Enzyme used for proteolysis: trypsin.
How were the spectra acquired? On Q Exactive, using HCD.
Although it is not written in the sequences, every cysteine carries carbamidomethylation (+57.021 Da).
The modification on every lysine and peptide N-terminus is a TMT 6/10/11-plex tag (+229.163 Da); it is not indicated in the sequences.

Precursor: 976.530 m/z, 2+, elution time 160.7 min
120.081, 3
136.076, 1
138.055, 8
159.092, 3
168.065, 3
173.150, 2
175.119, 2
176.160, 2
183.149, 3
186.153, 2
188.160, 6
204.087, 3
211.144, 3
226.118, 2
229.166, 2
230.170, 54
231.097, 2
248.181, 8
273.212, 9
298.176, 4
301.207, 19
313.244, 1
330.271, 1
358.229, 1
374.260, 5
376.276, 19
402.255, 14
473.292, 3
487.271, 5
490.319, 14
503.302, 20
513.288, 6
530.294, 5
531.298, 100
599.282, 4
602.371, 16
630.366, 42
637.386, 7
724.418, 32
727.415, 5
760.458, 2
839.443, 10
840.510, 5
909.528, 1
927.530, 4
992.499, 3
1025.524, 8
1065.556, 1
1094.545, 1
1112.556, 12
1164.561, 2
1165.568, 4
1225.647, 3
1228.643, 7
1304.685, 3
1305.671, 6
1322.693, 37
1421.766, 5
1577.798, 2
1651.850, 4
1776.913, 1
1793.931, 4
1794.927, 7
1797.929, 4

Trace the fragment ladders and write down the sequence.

Since the precursor at m/z 976.530 has charge 2+, its neutral mass is 1951.045 Da.

Beginning at water plus a proton (19.018), read the y ions from the C-terminus:
y1 376.276: +357.258 = K(+229.16)
y2 490.319: +114.043 = N
y3 637.386: +147.067 = F
y4 724.418: +87.032 = S
y5 839.443: +115.025 = D
y6 1025.524: +186.081 = W
y7 1112.556: +87.032 = S
y8 1225.647: +113.091 = L/I
y9 1322.693: +97.046 = P
y10 1421.766: +99.073 = V
y12 1651.850: +230.084 = a gap, perhaps E + T
From the last y ion to the whole peptide (MH+): 300.20 = A with the terminal +229.16

With a proton (1.007) as the starting point, the b ladder from the N-terminus reads:
b1 301.207: +300.200 = A with the terminal +229.16
b2 402.255: +101.048 = T
b3 531.298: +129.043 = E
b4 630.366: +99.068 = V
b5 727.415: +97.049 = P
b6 840.510: +113.095 = L/I
b7 927.530: +87.020 = S
b9 1228.643: +301.113 = a gap, perhaps D + W

Result: ATEVPLSWDSFNK, 1951.046 Da (calculated). The ladders do not distinguish L from I.

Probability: 0.99
Assignments:
ion	m/z
imm F	120.081
imm W	159.092
int PL-CO	183.149
int PL	211.144
whole tag	230.170
int TE	231.097
a1	273.212
int PLS	298.176
b1	301.207
a2	374.260
y1	376.276
b2	402.255
y2-NH3	473.292
y2	490.319
a3	503.302
b3-H2O	513.288
b3	531.298
int PLSWD	599.282
a4	602.371
b4	630.366
y3	637.386
y4	724.418
b5	727.415
y5	839.443
b6	840.510
b7-H2O	909.528
b7	927.530
y6	1025.524
y7-H2O	1094.545
y7	1112.556
y8	1225.647
b9	1228.643
y9-H2O	1304.685
y9-NH3	1305.671
y9	1322.693
y10	1421.766
y12	1651.850